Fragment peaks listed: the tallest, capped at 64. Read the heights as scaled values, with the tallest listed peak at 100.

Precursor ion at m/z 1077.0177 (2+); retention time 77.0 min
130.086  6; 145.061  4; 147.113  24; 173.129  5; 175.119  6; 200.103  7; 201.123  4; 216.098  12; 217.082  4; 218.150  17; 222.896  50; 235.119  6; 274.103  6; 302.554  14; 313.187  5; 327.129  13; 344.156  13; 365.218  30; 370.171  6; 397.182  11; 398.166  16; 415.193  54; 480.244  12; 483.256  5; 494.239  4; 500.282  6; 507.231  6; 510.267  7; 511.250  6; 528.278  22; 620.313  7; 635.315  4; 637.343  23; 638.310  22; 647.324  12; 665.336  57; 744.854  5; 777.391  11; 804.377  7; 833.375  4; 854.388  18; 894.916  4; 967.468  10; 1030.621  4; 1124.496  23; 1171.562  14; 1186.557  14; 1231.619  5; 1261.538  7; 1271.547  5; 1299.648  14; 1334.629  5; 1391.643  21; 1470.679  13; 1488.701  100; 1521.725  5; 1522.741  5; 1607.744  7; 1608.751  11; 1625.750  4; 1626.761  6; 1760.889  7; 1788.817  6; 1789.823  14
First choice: SGAQAIHPGYGFLSESADFAK (prob. 0.99)
Formula: C97H141N25O31 | Monoisotopic mass: 2152.0225 Da | Precursor error: -0.8 ppm | Explained intensity: 77% | Source protein: Methylcrotonoyl-CoA carboxylase subunit alpha (KK1_043989, A0A151QXF8) | Residues: 105-125 | Measured neutral mass: 2152.021 Da | Order not fixed by the main ion series: S1-G2, G11-F12, S14-E15, S16-A17
Explained peaks: 1488.701 -> y14, 665.336 -> b7, 415.193 -> b5, 365.218 -> y3, 147.113 -> y1, 637.343 -> a7, 528.278 -> b6, 638.310 -> y6, 1391.643 -> y13, 854.388 -> y8, 218.150 -> y2, 398.166 -> b5-NH3, 1171.562 -> y11, 1186.557 -> b12, 1299.648 -> b13, 1470.679 -> y14-H2O, 344.156 -> b4, 327.129 -> b4-NH3, 647.324 -> b7-H2O, 480.244 -> y4, 216.098 -> b3, 397.182 -> b5-H2O, 1608.751 -> y15-H2O M+1, 967.468 -> y9, 1607.744 -> y15-H2O, 200.103 -> int AQ, 804.377 -> y15-H2O++, 510.267 -> b6-H2O, 500.282 -> a6, 130.086 -> y1-NH3, 274.103 -> int SAD, 1788.817 -> b18, 235.119 -> int HP, 1626.761 -> y15 M+1, 511.250 -> b6-NH3, 744.854 -> y14++, 313.187 -> int QAI, 1334.629 -> y12, 635.315 -> int PGYGFL, 1625.750 -> y15, 145.061 -> b2, 217.082 -> int SE, 894.916 -> b18++, 201.123 -> y2-NH3

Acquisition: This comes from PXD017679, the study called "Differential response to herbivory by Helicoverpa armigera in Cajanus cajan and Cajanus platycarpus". The analysed material came from Cajanus cajan. Recorded for this sample: material: leaf. The protease here was trypsin. The instrument used was Q Exactive HF.